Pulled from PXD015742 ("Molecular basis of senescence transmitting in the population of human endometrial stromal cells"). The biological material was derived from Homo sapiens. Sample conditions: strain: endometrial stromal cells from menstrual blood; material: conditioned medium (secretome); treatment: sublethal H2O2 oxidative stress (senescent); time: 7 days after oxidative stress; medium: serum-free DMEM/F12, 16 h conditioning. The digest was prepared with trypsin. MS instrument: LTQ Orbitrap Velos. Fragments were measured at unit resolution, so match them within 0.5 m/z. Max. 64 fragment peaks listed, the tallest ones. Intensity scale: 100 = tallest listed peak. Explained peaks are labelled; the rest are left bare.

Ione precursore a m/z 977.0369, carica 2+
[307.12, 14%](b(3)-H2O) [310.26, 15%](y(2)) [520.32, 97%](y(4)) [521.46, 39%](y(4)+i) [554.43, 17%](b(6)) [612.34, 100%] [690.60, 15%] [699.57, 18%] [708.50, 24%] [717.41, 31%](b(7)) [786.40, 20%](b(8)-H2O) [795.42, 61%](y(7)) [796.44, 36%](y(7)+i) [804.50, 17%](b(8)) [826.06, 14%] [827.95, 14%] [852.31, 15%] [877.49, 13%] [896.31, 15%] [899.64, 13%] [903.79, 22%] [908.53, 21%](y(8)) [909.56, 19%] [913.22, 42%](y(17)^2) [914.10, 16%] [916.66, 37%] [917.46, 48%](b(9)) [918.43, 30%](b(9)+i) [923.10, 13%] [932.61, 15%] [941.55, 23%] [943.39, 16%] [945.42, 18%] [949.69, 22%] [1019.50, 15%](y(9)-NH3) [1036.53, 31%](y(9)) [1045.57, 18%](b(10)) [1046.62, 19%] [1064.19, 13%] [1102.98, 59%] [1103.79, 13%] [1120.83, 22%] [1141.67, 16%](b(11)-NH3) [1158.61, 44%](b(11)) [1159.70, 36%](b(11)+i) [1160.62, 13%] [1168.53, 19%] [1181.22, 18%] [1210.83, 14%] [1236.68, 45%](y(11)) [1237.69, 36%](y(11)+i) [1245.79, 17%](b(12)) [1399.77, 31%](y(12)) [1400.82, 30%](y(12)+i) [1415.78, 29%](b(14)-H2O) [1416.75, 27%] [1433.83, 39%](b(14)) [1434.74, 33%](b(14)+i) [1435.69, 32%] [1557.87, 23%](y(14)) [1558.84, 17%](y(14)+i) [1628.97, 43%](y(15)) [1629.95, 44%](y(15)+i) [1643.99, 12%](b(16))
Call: KPVAGTYSLQISSTPLYK
Match confidence: confident, 99%
Other contenders: none close
Mods: none
Backbone bonds with an ion: 12 of 17